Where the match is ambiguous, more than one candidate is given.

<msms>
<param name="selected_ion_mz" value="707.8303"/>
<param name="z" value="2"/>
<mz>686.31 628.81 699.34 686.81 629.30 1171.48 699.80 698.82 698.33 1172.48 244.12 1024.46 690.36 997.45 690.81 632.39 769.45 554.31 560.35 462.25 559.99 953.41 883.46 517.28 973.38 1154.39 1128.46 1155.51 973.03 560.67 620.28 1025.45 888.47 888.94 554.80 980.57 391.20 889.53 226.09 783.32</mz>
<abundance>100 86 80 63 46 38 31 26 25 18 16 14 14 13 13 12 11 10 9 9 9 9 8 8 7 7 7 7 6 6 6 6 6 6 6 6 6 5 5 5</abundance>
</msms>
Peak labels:
y2-18	226.09
y2	244.12
y3	391.20
y4	462.25
y11(2+)	628.81
y6	632.39
precursor-18(2+)	698.82
precursor-17(2+)	699.80
y7	769.45
b6	783.32
y8	883.46
b8	953.41
y9-17	980.57
y9	997.45
b9	1024.46
b9 13C	1025.45
b10-17	1154.39
b10	1171.48
b10 13C	1172.48
Putative peptide: (carb)-DMQNNHGIAFPK [more likely than not, 75%]; else anything else [less likely, 25%]
Neutral mass: 1413.646 Da

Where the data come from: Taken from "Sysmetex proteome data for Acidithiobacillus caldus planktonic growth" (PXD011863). The sample analysed here came from Acidithiobacillus caldus. Recorded for this sample: material: planktonic cells. Proteins were subjected to digestion with trypsin. Mass spectrometer used: LTQ Orbitrap Elite. MS2 resolution: low (0.5 m/z tolerance).